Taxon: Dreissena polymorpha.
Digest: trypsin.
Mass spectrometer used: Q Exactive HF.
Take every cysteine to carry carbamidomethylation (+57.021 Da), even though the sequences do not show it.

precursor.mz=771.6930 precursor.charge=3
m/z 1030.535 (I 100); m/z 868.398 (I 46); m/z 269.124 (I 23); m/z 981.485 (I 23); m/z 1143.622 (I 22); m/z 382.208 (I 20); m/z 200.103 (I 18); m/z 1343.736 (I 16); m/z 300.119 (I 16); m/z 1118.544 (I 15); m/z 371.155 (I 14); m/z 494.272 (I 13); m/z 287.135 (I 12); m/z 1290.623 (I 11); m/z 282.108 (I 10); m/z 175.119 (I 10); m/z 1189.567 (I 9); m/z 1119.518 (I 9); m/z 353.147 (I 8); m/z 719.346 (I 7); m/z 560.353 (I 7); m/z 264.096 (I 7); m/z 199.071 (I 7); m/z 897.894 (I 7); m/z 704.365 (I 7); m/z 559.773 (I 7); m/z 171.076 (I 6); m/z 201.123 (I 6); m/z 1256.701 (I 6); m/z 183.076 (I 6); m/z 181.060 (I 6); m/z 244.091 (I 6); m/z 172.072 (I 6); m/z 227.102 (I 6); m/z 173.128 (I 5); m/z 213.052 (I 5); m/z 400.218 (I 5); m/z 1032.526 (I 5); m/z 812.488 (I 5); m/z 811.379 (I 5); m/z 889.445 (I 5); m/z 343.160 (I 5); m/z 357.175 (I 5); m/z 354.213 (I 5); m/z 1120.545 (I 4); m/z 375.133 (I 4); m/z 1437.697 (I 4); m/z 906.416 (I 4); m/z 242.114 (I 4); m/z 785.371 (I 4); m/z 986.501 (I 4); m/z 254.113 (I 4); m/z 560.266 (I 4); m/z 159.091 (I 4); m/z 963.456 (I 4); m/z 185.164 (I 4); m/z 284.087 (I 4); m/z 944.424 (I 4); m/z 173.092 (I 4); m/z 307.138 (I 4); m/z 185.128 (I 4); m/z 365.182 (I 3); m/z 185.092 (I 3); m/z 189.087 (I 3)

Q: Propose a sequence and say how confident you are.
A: ESTALQDMFTAHIGAMDTFAR
Posterior probability: 0.99

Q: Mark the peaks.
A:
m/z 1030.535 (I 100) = ?; m/z 868.398 (I 46) = y8; m/z 269.124 (I 23) = ?; m/z 981.485 (I 23) = y9; m/z 1143.622 (I 22) = ?; m/z 382.208 (I 20) = ?; m/z 200.103 (I 18) = ?; m/z 1343.736 (I 16) = ?; m/z 300.119 (I 16) = b3-18; m/z 1118.544 (I 15) = y10; m/z 371.155 (I 14) = b4-18; m/z 494.272 (I 13) = y4; m/z 287.135 (I 12) = ?; m/z 1290.623 (I 11) = y12; m/z 282.108 (I 10) = ?; m/z 175.119 (I 10) = y1; m/z 1189.567 (I 9) = y11; m/z 1119.518 (I 9) = ?; m/z 353.147 (I 8) = ?; m/z 719.346 (I 7) = y13^2; m/z 560.353 (I 7) = ?; m/z 264.096 (I 7) = ?; m/z 199.071 (I 7) = b2-18; m/z 897.894 (I 7) = y16-17^2; m/z 704.365 (I 7) = ?; m/z 559.773 (I 7) = y10^2; m/z 171.076 (I 6) = ?; m/z 201.123 (I 6) = ?; m/z 1256.701 (I 6) = ?; m/z 183.076 (I 6) = ?; m/z 181.060 (I 6) = ?; m/z 244.091 (I 6) = ?; m/z 172.072 (I 6) = ?; m/z 227.102 (I 6) = ?; m/z 173.128 (I 5) = ?; m/z 213.052 (I 5) = ?; m/z 400.218 (I 5) = ?; m/z 1032.526 (I 5) = ?; m/z 812.488 (I 5) = ?; m/z 811.379 (I 5) = y7; m/z 889.445 (I 5) = ?; m/z 343.160 (I 5) = ?; m/z 357.175 (I 5) = int(LQD); m/z 354.213 (I 5) = ?; m/z 1120.545 (I 4) = ?; m/z 375.133 (I 4) = int(QDM); m/z 1437.697 (I 4) = y13; m/z 906.416 (I 4) = y16^2; m/z 242.114 (I 4) = ?; m/z 785.371 (I 4) = ?; m/z 986.501 (I 4) = ?; m/z 254.113 (I 4) = ?; m/z 560.266 (I 4) = ?; m/z 159.091 (I 4) = ?; m/z 963.456 (I 4) = y9-18; m/z 185.164 (I 4) = ?; m/z 284.087 (I 4) = ?; m/z 944.424 (I 4) = ?; m/z 173.092 (I 4) = ?; m/z 307.138 (I 4) = ?; m/z 185.128 (I 4) = ?; m/z 365.182 (I 3) = ?; m/z 185.092 (I 3) = ?; m/z 189.087 (I 3) = a2

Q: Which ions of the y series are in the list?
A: y1, y4, y7, y8, y9, y10, y11, y12, y13 and y16.

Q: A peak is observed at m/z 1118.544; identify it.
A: Identity of m/z 1118.544: y10 - the last 10 residues (HIGAMDTFAR), charge 1+.

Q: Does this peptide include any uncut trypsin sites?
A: The peptide contains none.

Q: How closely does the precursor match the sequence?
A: The calculated m/z comes out at 771.6928, for an error of +0.3 ppm.